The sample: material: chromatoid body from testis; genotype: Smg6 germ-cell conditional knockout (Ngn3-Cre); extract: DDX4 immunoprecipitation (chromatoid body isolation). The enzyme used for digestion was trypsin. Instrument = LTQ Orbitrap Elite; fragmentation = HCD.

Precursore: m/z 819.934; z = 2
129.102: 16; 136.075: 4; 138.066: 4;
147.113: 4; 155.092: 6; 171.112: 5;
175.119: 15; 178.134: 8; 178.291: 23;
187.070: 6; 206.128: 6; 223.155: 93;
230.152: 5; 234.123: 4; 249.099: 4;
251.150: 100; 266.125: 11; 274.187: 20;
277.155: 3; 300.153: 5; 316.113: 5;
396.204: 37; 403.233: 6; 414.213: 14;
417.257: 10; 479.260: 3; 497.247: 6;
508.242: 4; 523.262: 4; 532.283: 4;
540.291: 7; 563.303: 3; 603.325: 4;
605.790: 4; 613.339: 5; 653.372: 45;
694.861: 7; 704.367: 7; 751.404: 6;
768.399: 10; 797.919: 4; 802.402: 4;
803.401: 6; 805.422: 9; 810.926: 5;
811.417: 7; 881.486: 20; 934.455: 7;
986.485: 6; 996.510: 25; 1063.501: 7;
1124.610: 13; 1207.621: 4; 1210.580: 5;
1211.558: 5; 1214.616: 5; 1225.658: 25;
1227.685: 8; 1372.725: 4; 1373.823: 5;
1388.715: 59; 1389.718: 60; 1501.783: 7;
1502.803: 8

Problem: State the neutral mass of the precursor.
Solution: From (m/z − 1.00728) × 2 we get 1637.853 Da.

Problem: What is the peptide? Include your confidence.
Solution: HLYTKDIDIHEVR - confident, 99%

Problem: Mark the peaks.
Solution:
251.15  b2
223.16  a2
1389.72  y11+i
1388.72  y11
653.37  y5
396.20  b3-H2O
1225.66  y10
996.51  y8
274.19  y2
881.49  y7
175.12  y1
414.21  b3
1124.61  y9
768.40  y6
694.86  y11(2+)
811.42  p-NH3(2+)
540.29  y4
751.40  y12(2+)
986.49  b8
403.23  y3
497.25  b4-H2O
810.93  p-H2O(2+)
523.26  y4-NH3
136.08  Y immonium
508.24  internal YTKD
277.16  internal LY
479.26  internal IDIH
Apparently also in the isolation window: LGEEFEETTADNRK, charge 2, m/z 819.89; its peaks: y1 147.11, b2 171.11, b3 300.15, y3 417.26, y4 532.28, y6 704.37, y8 934.46, y9 1063.50